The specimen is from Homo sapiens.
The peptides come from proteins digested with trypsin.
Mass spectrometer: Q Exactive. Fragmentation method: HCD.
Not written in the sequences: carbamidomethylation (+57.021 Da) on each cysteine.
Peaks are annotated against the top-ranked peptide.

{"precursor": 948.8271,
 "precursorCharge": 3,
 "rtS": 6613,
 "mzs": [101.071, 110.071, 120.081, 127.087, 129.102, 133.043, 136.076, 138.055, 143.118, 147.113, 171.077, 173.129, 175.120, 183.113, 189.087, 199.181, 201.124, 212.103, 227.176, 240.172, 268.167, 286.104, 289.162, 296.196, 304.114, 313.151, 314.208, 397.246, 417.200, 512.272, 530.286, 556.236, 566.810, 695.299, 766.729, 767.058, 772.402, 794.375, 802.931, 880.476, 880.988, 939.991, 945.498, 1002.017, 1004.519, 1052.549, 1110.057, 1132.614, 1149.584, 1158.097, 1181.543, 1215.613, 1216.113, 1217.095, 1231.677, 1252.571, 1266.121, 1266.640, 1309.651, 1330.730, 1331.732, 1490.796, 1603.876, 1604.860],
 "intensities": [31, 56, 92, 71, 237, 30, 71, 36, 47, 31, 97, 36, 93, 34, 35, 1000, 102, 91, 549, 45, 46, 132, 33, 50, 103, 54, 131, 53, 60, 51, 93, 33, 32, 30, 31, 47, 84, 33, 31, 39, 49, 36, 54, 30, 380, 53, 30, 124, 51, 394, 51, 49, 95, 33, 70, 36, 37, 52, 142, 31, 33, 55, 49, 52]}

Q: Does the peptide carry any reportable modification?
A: No, none.

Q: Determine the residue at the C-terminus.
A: R, arginine.

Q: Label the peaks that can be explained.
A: y_1 +R 175.120, y_2 +N 289.162, y_6 794.375, y_8 +PL 1004.519, y_9 +K 1132.614, y_9++ 566.810, y_10 +V 1231.677, y_11 +V 1330.730, y_12 +C 1490.796, y_13 +L 1603.876, y_15++ +GV 880.476, y_17++ +NE 1002.017, y_18++ +T 1052.549, y_20++ +PN 1158.097, y_21++ +D 1215.613, y_22++ +T 1266.121, y_23++ +S 1309.651, b_2 +II 227.176, b_3 +S 314.208, b_5 +TD 530.286, y_20-NH3++ 1149.584, b_3-H2O 296.196, b_4-H2O 397.246, b_5-H2O 512.272, a_2 199.181, internal-ST-H2O 171.077, internal-IS-CO 173.129, internal-IS-H2O 183.113, internal-ST 189.087, internal-IS 201.124, internal-PN 212.103, internal-STD-H2O 286.104, internal-STD 304.114, internal-PNT 313.151, internal-ISTD 417.200, internal-PNTNE 556.236, imm. C(cam) 133.043, imm. Y 136.076, y_21++ isotope 1216.113, y_11 isotope 1331.732

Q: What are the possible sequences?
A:
1. IISTDPNTNEGVLCVVKPLNYEVNR | near certain, 99%

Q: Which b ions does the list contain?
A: b2, b3 and b5.

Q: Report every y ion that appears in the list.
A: y1, y2, y6, y8, y9, y10, y11, y12, y13, y15, y17, y18, y20, y21, y22 and y23.